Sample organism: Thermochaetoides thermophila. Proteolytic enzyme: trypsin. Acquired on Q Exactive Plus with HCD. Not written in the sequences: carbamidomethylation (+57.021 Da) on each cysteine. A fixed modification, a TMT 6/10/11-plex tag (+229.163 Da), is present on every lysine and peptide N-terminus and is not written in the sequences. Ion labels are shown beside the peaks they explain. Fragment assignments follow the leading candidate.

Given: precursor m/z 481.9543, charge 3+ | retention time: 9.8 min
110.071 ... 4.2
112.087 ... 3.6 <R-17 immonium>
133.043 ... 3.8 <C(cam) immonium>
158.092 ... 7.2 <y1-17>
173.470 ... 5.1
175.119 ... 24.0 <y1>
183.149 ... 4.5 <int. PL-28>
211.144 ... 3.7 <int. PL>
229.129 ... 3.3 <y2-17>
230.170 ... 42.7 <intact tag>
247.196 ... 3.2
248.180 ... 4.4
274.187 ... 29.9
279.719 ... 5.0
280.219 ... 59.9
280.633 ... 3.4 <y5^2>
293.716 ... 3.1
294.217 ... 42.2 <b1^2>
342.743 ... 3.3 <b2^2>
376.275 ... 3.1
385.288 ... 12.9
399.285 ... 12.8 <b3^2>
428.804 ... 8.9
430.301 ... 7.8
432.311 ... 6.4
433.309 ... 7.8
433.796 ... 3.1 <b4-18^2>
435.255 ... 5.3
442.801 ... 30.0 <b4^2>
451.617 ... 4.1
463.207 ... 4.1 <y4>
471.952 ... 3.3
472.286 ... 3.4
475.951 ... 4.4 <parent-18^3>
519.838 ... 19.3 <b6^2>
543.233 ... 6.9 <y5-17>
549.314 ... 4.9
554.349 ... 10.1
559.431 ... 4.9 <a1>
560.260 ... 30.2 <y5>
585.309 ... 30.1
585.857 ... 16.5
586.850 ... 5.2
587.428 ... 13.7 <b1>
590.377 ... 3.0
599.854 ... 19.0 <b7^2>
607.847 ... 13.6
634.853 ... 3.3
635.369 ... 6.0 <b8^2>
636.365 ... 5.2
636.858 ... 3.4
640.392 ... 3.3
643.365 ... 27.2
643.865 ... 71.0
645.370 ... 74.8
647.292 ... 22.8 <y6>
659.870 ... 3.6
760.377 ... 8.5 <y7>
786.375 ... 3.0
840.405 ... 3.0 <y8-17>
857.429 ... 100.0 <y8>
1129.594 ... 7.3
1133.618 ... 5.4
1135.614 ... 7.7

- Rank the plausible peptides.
  KPLSPGCAR, high, 99%

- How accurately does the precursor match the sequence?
  The calculated m/z is 481.9551, so the error is -1.6 ppm.

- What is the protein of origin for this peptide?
  threonine--tRNA ligase (CTHT_0048800, G0SB41, Chaetomium thermophilum), residues 625 to 633.

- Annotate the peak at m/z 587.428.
  That peak, m/z 587.428, is b1: the first residue (K), charge 1+.

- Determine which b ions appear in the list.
  b1, b2, b3, b4, b6, b7 and b8.